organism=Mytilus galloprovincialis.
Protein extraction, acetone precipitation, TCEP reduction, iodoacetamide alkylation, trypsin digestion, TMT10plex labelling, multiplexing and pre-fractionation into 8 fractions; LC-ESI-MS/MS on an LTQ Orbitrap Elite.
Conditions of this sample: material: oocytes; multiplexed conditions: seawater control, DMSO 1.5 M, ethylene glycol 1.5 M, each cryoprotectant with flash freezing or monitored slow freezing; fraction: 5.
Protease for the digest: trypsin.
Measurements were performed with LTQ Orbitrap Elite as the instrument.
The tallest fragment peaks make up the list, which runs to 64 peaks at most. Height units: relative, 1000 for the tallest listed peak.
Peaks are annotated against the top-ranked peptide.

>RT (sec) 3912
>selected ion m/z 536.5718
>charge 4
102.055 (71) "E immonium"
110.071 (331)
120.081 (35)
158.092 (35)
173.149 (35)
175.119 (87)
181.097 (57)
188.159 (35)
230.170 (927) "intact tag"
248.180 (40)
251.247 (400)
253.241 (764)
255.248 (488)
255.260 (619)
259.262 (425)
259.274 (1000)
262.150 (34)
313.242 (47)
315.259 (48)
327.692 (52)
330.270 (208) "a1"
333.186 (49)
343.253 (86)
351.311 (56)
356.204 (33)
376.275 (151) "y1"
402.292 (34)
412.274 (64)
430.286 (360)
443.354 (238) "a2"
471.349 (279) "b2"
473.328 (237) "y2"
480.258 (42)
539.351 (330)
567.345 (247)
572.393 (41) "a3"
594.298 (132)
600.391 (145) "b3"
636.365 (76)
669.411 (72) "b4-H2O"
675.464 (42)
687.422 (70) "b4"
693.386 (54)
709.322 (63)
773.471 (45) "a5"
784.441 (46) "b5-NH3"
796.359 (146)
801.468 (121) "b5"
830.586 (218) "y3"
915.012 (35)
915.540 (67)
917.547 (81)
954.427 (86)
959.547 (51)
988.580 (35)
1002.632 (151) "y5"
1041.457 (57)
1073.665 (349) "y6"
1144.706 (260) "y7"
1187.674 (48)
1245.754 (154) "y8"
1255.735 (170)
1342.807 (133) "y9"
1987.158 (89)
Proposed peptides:
1) [TMT6plex]-KIESNPTAAGDK[TMT6plex]PK[TMT6plex] - 0.90
2) K[TMT6plex]IESNPTAAGDK[TMT6plex]PK[TMT6plex] - 0.10
Monoisotopic mass: 2142.2617 Da; Mass error: -1.7 ppm; Matched intensity: 36%; Cleavages seen: 11 of 13; Protein match: Peptidyl-prolyl cis-trans isomerase (MGAL_10B022338, A0A8B6C6Z2); Protein positions: 169-182; Taxon: Mytilus galloprovincialis; Order not fixed by the main ion series: K1-I2, G10-D11